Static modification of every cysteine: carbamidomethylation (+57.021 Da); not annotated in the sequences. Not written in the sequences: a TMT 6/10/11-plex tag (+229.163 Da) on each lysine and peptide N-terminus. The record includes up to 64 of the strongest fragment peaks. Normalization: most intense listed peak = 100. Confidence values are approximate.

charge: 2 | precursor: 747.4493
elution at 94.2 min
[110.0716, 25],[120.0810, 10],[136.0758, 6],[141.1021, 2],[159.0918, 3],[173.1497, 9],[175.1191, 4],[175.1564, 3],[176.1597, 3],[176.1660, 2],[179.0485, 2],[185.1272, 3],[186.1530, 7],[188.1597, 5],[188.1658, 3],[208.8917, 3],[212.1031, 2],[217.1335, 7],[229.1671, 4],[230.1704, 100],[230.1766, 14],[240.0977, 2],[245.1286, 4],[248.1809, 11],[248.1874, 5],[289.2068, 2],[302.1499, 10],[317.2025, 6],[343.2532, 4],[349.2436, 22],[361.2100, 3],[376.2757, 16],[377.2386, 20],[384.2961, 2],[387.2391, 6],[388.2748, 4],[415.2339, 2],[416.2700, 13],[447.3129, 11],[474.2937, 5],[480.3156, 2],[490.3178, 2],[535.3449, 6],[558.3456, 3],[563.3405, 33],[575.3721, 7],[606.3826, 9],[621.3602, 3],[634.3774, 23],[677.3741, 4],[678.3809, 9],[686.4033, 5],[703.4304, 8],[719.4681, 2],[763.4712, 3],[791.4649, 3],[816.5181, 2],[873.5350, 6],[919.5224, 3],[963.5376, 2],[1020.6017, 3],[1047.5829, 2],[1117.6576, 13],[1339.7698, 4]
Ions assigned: y1 +K (376.28), y2 +A (447.31), y3 +Q (575.37), y4 +Q (703.43), y5 +I (816.52), y6 +G (873.54), y7 +F (1020.60), y8 +P (1117.66), b1 +F (377.24), b2 +P (474.29), b3 +F (621.36), b4 +G (678.38), b5 +I (791.46), b6 +Q (919.52), b7 +Q (1047.58), y3-NH3 (558.35), y4-NH3 (686.40), a1 (349.24), a5 (763.47), int. PFG (302.15), int. PFGI (415.23), Imm-F (120.08), tag ion (230.17)
Peptide matches:
1) FPFGIQQAK: 0.99
Mods: only the fixed ones
Monoisotopic mass: 1492.8808 Da
Error: +2.2 ppm
Bond coverage: 8 of 8
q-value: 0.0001
Protein match: AT-rich interactive domain-containing protein 1B (ARID1B, Q8NFD5)
Organism: Homo sapiens

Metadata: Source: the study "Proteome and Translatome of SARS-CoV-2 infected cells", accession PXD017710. Sample origin: Homo sapiens. Recorded for this sample: run type: fraction series; material: cells; fraction: 8. Enzymatic digestion was performed using trypsin. How were the spectra acquired? On Q Exactive HF, using HCD.